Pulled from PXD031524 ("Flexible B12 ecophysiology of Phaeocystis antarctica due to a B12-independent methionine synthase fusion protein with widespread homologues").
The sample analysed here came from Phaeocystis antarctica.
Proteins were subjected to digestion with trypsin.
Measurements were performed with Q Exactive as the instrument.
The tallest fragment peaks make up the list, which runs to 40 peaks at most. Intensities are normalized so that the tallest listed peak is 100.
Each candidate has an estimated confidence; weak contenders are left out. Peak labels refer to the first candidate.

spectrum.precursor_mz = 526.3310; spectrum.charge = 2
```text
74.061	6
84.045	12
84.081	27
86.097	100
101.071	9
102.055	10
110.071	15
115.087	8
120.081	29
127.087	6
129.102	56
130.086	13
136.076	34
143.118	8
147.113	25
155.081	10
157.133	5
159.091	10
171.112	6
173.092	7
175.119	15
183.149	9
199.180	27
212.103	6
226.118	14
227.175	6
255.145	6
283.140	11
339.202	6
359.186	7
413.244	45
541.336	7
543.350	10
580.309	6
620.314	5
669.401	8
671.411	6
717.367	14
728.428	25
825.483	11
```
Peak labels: 84.081 is Imm-K-NH3, 86.097 is Imm-L/I, 127.087 is PG-CO internal, 129.102 is y1-H2O, 130.086 is y1-NH3, 147.113 is y1, 155.081 is PG internal, 199.180 is a2, 212.103 is PGG internal, 226.118 is GAP internal, 227.175 is b2, 283.140 is PGGA internal, 413.244 is y9^2, 543.350 is y5, 671.411 is y7, 728.428 is y8, 825.483 is y9
Peptide: LIPGGAPSLVK (prob. 0.99)
Mods: none | Elemental formula: C49H86N12O13 | Monoisotopic mass: 1050.6437 Da | Bonds covered: 5 of 10 | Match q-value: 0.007 | Protein match: UTP--glucose-1-phosphate uridylyltransferase (PANT1444_LOCUS7698, A0A7S0EGG7) | Species: Phaeocystis antarctica | Residues the ladder does not order: G5-A6, P7-V10